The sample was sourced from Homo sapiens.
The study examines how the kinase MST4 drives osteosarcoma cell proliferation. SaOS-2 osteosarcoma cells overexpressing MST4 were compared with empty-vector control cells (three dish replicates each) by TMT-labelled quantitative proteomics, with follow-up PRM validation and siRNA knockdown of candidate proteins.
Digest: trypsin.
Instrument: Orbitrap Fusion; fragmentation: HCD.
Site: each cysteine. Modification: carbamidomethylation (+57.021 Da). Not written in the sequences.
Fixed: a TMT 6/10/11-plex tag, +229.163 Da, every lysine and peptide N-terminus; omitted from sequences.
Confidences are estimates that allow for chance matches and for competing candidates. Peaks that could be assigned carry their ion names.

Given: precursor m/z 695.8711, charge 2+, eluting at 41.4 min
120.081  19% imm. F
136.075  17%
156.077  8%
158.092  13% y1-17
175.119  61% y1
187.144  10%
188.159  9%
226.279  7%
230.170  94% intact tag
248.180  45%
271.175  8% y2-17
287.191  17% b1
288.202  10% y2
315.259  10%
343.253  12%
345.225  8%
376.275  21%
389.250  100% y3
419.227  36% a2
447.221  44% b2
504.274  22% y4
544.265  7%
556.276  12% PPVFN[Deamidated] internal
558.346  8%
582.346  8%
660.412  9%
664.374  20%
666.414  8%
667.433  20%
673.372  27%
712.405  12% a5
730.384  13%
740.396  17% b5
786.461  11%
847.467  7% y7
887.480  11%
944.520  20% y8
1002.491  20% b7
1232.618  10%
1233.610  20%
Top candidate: GCPPVFN[Deamidated]TLR
P(correct): 99%
Modified residues: deamidation on N7
Formula: C59[13C]4H100N15[15N]O17S
Backbone bonds with an ion: 8 of 9
Observed mass: 1389.728 Da
Order taken from the database: P4-V5